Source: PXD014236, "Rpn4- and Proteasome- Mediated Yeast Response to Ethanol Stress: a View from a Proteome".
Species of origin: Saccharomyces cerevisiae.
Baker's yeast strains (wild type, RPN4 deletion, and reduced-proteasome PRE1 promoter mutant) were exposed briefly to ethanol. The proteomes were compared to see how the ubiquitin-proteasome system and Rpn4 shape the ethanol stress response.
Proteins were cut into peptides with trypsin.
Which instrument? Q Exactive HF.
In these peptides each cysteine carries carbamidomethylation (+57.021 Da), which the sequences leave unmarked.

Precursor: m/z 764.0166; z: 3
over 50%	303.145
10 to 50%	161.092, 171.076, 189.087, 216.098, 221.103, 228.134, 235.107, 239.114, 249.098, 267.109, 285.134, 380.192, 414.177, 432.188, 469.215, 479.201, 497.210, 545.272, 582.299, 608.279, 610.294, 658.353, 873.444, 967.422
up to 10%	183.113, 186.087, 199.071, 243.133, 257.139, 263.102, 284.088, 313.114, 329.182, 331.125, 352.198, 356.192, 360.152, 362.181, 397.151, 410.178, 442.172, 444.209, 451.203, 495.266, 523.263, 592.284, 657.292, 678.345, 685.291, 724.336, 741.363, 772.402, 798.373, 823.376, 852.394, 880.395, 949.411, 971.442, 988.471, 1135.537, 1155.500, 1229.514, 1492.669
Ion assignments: y2 at 303.145; y3 at 432.188; y4 at 545.272; y5 at 658.353; y6 at 772.402; y7 at 873.444; y8 at 988.471; y9 at 1135.537; y13 at 1492.669; b2 at 189.087; b7 at 685.291; b8 at 798.373; b12 at 1155.500; y2-H2O at 285.134; y3-H2O at 414.177; y8-NH3 at 971.442; b2-H2O at 171.076; a2 at 161.092; a7 at 657.292; internal-GQ at 186.087; internal-NT at 216.098; internal-TH-H2O at 221.103; internal-NL at 228.134; internal-DF-CO at 235.107; internal-TH at 239.114; internal-LE at 243.133; internal-EH-H2O at 249.098; internal-DF at 263.102; internal-EH at 267.109; internal-DTN-H2O at 313.114; internal-TNL at 329.182; internal-DTN at 331.125; internal-THL at 352.198; internal-LGGQ at 356.192; internal-TSGN at 360.152; internal-LEH-H2O at 362.181; internal-LEH at 380.192; internal-GNTH at 410.178; internal-DTNL at 444.209
Hits:
* STSGNTHLGGQDFDTNLLEHF (secure, 99%)
Theoretical neutral mass: 2289.0298 Da | Mass error: -0.8 ppm | Share of listed intensity explained: 74% | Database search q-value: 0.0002 | Measured neutral mass: 2289.028 Da | Cleavage: one end was not made by the enzyme | Order not shown by the fragments: S1-T2, S3-H7, G9-D12, H20-F21